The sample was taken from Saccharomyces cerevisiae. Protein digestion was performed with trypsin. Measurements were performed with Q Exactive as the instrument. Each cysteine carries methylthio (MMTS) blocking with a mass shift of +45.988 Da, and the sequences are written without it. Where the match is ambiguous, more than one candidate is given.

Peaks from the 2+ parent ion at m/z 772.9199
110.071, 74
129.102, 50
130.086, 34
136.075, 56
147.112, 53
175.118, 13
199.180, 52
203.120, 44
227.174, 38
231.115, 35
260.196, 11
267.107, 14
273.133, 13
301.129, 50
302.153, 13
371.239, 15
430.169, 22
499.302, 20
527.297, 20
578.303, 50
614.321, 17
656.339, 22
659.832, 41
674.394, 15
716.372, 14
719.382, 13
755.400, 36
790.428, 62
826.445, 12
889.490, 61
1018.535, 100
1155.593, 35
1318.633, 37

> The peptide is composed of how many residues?
Residue count: 13.

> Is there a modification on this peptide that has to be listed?
No modification to report.

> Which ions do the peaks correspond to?
110.071 is imm H, 129.102 is y1-18, 130.086 is y1-17, 136.075 is imm Y, 147.112 is y1, 199.180 is a2, 227.174 is b2, 260.196 is y2, 267.107 is HE internal, 273.133 is YH-28 internal, 301.129 is YH internal, 430.169 is YHE internal, 499.302 is a4, 527.297 is b4, 578.303 is y10(2+), 656.339 is b5, 659.832 is y11(2+), 716.372 is y12(2+), 719.382 is y6, 755.400 is b6, 790.428 is y7, 826.445 is b7, 889.490 is y8, 1018.535 is y9, 1155.593 is y10

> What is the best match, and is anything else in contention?
ILYHEVAQETTLK, high, 99%